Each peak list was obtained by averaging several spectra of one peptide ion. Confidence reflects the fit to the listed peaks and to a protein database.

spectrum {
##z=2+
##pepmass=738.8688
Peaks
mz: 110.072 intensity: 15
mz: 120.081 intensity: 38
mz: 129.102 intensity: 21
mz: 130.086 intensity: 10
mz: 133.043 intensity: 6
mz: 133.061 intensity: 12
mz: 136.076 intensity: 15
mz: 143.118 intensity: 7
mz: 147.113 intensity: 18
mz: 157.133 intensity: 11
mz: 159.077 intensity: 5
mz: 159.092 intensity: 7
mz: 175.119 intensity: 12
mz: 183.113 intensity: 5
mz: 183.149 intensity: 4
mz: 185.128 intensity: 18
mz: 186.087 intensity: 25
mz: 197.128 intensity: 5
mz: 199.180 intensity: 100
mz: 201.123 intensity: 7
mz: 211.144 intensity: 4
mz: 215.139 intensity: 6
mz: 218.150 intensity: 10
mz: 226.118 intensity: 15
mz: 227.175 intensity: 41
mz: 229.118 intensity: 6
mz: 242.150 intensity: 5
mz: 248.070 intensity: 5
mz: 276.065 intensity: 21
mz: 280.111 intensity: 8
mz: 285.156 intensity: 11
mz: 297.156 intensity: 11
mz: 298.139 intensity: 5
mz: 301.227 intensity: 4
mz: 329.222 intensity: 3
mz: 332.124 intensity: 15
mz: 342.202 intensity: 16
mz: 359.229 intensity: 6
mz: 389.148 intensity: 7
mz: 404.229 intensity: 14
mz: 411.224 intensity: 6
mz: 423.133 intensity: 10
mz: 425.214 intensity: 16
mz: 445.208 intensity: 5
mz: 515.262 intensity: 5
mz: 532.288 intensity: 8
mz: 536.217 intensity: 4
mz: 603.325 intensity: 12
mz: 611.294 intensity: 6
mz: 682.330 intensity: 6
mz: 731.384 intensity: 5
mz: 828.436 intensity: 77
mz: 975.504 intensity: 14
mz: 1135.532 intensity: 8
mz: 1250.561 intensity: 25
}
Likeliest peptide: LIDC(cam)FPQAQWAK
Match probability: 99%
PTMs: carbamidomethylation on C4 | Calculated monoisotopic mass: 1475.7231 Da | Source protein: tRNA 5-methylaminomethyl-2-thiouridine biosynthesis bifunctional protein MnmC (mnmC, P77182) | Protein's organism: Escherichia coli | Order taken from the database: none
Ion assignments:
120.081  Imm-F
129.102  y1-H2O
130.086  y1-NH3
133.043  Imm-C(cam)
147.113  y1
159.092  Imm-W
199.180  a2
201.123  y2-NH3
218.150  y2
226.118  int. PQ
227.175  b2
229.118  int. ID
248.070  int. DC(cam)-CO
276.065  int. DC(cam)
297.156  int. PQA
342.202  b3
389.148  int. IDC(cam)
404.229  y3
423.133  int. DC(cam)F
425.214  int. PQAQ
515.262  y4-NH3
532.288  y4
536.217  int. IDC(cam)F
603.325  y5
611.294  int. PQAQW
682.330  y11++
731.384  y6
828.436  y7
975.504  y8
1135.532  y9
1250.561  y10

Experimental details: In terms of species, the sample is from Escherichia coli. Spectra were acquired by HCD fragmentation.